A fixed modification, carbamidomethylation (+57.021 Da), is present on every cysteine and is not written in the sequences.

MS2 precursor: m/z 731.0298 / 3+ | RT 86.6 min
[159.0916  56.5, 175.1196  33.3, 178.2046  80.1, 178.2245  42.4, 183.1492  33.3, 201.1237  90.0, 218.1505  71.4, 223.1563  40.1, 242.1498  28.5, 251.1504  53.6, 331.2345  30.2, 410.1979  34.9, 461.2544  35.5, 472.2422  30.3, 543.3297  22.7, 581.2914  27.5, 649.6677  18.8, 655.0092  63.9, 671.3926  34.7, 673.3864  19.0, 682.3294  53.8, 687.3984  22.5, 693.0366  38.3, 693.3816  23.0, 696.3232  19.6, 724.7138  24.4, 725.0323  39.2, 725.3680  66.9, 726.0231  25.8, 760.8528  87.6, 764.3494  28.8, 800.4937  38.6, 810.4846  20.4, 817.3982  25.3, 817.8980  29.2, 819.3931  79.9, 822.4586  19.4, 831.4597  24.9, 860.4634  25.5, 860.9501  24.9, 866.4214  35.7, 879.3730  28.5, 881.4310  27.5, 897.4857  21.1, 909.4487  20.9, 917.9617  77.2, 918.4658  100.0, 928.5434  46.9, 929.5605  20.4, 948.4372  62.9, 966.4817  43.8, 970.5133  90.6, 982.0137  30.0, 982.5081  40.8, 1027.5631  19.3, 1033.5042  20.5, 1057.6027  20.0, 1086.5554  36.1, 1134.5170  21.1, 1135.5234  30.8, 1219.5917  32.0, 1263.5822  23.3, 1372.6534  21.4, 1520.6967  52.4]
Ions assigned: 159.0916 is imm(W), 175.1196 is y1, 410.1979 is y6++, 461.2544 is b4, 581.2914 is y4, 671.3926 is b6, 682.3294 is y5, 725.0323 is p-H2O+++, 725.3680 is p-H2O+++ iso1, 760.8528 is y12++, 817.3982 is y13++, 817.8980 is y13++ iso1, 819.3931 is y6, 948.4372 is y7, 1134.5170 is y8, 1520.6967 is y12
Sequence: KGQFPIPSTTWEHTGWYR (high)
Molecular formula: C103H143N27O27; Theoretical neutral mass: 2190.0647 Da; Matched intensity: 30%; Source protein: LILRAd (Q1I0P8); Protein's organism: Macaca mulatta

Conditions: The sample was prepared from Macaca mulatta. The sample: material: depleted plasma; health: cortical injury of primary motor cortex; time: 14 days after injury (before second infusion). Digestion was done with trypsin. Acquisition details: instrument Orbitrap Fusion Lumos, fragmentation HCD.